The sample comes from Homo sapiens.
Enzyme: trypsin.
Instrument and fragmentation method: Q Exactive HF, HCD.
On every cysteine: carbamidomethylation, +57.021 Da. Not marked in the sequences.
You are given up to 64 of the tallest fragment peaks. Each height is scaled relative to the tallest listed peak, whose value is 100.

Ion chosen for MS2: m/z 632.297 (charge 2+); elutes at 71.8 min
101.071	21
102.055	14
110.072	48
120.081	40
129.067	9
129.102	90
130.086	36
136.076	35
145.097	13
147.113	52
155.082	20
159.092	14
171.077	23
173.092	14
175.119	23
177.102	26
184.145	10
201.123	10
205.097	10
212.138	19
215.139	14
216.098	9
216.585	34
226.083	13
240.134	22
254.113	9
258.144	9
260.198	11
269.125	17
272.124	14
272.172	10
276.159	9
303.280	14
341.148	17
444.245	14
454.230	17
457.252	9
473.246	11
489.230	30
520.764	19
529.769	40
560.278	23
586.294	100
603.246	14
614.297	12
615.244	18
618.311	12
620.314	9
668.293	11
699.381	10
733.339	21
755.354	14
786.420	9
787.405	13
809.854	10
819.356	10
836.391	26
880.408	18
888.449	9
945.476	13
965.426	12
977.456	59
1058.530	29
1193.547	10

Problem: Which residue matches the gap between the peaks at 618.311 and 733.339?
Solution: Gap: 115.028 | Match: aspartate (D) | Residue mass: 115.027

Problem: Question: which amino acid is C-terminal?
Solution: That is lysine (K).

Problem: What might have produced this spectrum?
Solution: ATNPFDQDVEK - 99%

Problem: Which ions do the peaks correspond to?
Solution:
| m/z | ion |
|---|---|
| 101.071 | imm. Q |
| 102.055 | imm. E |
| 120.081 | imm. F |
| 129.102 | y1-H2O |
| 130.086 | y1-NH3 |
| 145.097 | a2 |
| 147.113 | y1 |
| 155.082 | b2-H2O |
| 173.092 | b2 |
| 258.144 | y2-H2O |
| 269.125 | b3-H2O |
| 276.159 | y2 |
| 489.230 | y8^2 |
| 603.246 | int(PFDQD) |
| 618.311 | y5 |
| 733.339 | y6 |
| 880.408 | y7 |
| 977.456 | y8 |

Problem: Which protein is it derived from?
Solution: Signal transducing adapter molecule 1 (STAM, Q92783), residues 5 to 15.

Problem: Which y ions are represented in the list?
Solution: y1, y2, y5, y6, y7 and y8.

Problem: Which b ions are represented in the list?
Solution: b2.